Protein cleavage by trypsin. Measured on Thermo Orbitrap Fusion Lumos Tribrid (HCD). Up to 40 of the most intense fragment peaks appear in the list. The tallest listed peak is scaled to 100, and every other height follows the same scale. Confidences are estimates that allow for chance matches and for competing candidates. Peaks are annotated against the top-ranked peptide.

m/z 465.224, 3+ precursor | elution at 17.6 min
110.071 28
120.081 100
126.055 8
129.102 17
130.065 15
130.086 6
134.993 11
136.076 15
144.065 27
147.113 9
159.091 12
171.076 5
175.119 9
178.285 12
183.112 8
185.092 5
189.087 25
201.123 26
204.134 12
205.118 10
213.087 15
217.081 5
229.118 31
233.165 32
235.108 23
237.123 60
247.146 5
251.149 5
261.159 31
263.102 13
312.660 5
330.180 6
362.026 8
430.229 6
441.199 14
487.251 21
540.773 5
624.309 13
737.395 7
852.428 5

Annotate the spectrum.
imm H = 110.071, a2 = 189.087, y5 = 487.251, y1-H2O = 129.102, PDID internal = 441.199, y6 = 624.309, y2 = 204.134, y1 = 147.113, y7 = 737.395, y4 = 430.229, y1-NH3 = 130.086, y8 = 852.428, b2 = 217.081, y6²⁺ = 312.660, y10²⁺ = 540.773

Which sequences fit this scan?
DTPDIDIHGPEGK
Reliability: 99%

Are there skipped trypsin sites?
No.

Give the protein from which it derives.
Neuroblast differentiation-associated protein AHNAK (AHNAK, Q09666), residues 4099 to 4111.